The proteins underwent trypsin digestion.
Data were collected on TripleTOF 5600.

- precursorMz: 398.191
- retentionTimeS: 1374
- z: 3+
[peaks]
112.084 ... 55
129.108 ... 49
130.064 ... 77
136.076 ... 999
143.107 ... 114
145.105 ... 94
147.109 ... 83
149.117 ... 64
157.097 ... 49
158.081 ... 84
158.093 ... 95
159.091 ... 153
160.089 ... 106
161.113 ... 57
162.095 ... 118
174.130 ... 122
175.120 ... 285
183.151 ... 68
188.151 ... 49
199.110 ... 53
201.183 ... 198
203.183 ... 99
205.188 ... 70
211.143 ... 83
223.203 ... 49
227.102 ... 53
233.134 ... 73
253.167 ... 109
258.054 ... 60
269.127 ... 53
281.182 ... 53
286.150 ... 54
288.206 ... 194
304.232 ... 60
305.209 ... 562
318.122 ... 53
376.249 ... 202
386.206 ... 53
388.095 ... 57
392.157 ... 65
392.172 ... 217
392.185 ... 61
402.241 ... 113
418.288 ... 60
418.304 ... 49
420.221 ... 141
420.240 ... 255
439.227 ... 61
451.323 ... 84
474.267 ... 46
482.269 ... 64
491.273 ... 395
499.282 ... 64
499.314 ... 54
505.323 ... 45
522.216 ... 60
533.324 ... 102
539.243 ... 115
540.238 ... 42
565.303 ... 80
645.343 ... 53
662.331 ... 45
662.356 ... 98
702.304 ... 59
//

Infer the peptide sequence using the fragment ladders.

A precursor at m/z 398.191 with charge 3+ means a neutral mass of 1191.551 Da.

Take water plus a proton (19.018) as the start and read the y series from the C-terminus:
y1 175.120: +156.102 = R
y3 392.172: +217.052 = maybe C(+57.02) + G; order not shown
y4 539.243: +147.071 = F
y5 702.304: +163.061 = Y
Subtract the last y ion from the whole peptide (MH+): 490.25 = maybe A + D, or E + G, after taking off the terminal +304.21; order not shown

The b ions, taken from the N-terminus, build up from a proton (1.007):
b1 376.249: +375.242 = A with the terminal +304.21
b2 491.273: +115.024 = D

These singly charged ions give only part of the sequence: [iTRAQ8plex]-ADYF[217.052]R.

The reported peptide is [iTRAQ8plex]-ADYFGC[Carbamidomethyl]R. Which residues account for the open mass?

217.052 = GC[Carbamidomethyl] (calculated 217.052)
Peptide mass: 1191.565 Da (calculated).

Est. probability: 99%
Assigned peaks: imm(Y) 136.076 | b(2) 491.273 | y(1) 175.120 | y(3) 392.172 | b(1) 376.249 | y(4) 539.243 | y(1)-NH3 158.093 | parent-H2O^3+ 392.185 | y(4)-NH3 522.216 | y(5) 702.304 | y(2)-NH3 318.122